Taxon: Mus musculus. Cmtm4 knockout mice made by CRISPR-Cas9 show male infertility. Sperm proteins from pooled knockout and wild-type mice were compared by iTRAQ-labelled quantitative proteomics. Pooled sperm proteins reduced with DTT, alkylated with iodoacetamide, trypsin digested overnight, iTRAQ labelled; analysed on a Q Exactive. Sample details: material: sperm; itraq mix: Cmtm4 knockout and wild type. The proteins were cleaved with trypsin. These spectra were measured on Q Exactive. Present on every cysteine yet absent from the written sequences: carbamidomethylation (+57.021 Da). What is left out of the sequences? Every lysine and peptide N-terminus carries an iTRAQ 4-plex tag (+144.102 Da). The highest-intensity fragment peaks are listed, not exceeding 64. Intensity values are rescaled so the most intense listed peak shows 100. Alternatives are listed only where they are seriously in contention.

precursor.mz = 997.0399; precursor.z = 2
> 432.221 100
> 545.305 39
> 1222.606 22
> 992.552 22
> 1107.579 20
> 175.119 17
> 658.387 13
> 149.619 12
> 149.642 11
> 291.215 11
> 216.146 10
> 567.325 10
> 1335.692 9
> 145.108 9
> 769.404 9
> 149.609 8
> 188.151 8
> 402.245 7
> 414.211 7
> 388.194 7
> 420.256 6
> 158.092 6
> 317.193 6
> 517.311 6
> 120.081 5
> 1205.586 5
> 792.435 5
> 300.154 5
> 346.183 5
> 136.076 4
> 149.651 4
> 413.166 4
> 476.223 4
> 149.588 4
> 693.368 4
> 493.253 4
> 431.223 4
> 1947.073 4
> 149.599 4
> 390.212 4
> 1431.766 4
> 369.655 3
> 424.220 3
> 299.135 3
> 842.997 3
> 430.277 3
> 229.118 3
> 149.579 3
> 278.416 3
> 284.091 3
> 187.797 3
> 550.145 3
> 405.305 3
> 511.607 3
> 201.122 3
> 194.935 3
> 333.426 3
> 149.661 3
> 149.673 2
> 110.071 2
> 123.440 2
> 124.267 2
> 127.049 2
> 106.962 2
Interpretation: ATDLLLDDSLVSLFGNR 99%
Modifications: only the fixed ones
Calculated mass: 1992.0650 Da
Mass error: +0.1 ppm
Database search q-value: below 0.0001
From protein: Peroxiredoxin-5, mitochondrial (Prdx5, P99029)
Location: 156-172
Organism: Mus musculus
Observed mass: 1992.065 Da
Labelled peaks: imm(F) (120.081); whole tag (145.108); y1-NH3+ (158.092); y1+ (175.119); a1+ (188.151); internal SL (201.122); b1+ (216.146); internal DL (229.118); b2+ (317.193); y3+ (346.183); b3-H2O+ (414.211); b3+ (432.221); y4-NH3+ (476.223); y4+ (493.253); a4+ (517.311); b4+ (545.305); b5+ (658.387); y6+ (693.368); y7+ (792.435); y9+ (992.552); y10+ (1107.579); y11-NH3+ (1205.586); y11+ (1222.606); y12+ (1335.692)